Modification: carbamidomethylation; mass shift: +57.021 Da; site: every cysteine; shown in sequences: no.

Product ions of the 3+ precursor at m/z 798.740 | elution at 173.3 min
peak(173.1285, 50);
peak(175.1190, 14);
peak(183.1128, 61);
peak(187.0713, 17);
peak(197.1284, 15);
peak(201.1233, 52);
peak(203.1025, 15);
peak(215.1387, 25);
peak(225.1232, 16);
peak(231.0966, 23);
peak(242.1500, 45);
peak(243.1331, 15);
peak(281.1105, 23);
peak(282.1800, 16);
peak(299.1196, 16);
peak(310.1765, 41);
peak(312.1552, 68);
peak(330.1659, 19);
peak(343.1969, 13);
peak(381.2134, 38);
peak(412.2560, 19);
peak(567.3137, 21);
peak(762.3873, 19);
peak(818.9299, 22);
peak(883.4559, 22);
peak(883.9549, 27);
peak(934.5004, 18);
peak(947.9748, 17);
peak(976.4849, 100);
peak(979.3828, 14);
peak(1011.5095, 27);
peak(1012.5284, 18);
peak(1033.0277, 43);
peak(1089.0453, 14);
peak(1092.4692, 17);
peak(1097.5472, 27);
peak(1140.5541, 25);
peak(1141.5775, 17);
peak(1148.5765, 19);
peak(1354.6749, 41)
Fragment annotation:
ion	m/z
y2+ +YK	310.18
y3+ +A	381.21
y5+ +SV	567.31
y13++	762.39
y14++ +L	818.93
y15++ +E	883.46
y16++ +E	947.97
y17++ +G	976.48
y18++ +L	1033.03
y19++ +E	1097.55
b2+ +VT	201.12
b3+ +E	330.17
b2-H2O+	183.11
b3-H2O+	312.16
a2+	173.13
GE internal	187.07
TE-CO internal	203.10
EL-CO internal	215.14
EL-H2O internal	225.12
TE internal	231.10
EL internal	243.13
y15++ isotope	883.95
Candidate sequences:
#1 VTELGEELSDEERNLLSVAYK: 99%
Molecular formula: C103H168N26O39; Theoretical neutral mass: 2393.1962 Da; Backbone bonds with an ion: 10 of 20; Source protein: 14-3-3 protein zeta/delta (ywhaz, B8JLJ3); Residues whose order the peaks leave open: V1-T2, S9-L16, S17-V18, Y20-K21

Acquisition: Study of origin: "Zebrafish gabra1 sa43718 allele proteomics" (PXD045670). The sample derives from Danio rerio. Proteomics of whole brain homogenates from zebrafish larvae carrying the gabra1 sa43718 nonsense allele compared with wildtype siblings. Pools of nine brains per genotype with two biological replicates were analysed to find proteins with abnormal expression after loss of gabra1 function. Conditions of this sample: material: whole brain homogenate. Proteolysis: trypsin. Instrument used: Q Exactive.